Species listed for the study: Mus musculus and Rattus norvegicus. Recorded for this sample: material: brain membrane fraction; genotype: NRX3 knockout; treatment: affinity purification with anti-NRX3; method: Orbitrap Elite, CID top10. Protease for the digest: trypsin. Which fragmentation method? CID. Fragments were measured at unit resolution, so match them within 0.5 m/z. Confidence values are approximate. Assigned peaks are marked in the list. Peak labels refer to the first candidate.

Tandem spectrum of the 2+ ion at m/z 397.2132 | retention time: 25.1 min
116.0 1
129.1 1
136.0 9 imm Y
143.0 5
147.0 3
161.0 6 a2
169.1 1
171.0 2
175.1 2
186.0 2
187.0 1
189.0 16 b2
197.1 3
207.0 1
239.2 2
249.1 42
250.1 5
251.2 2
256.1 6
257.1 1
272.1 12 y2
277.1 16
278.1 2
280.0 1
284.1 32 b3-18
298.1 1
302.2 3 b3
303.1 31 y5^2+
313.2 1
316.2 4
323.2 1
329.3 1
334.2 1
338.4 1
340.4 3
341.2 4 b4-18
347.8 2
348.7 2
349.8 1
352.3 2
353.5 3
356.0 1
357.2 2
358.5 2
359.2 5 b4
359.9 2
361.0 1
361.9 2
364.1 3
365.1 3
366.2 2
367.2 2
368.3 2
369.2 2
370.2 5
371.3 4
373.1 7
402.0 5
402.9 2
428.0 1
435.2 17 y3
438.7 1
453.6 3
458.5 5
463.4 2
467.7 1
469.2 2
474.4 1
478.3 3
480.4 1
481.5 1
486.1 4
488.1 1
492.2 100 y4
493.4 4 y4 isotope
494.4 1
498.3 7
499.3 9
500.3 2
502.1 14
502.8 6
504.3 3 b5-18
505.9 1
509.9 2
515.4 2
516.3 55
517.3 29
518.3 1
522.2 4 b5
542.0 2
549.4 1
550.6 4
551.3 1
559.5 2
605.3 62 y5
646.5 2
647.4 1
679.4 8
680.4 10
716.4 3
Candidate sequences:
1. STIGYPR, probability 99%
Molecular formula: C35H56N10O11 | Calculated monoisotopic mass: 792.4130 Da | Explained intensity: 46% | Bond coverage: 4 of 6 | Precursor neutral mass: 792.412 Da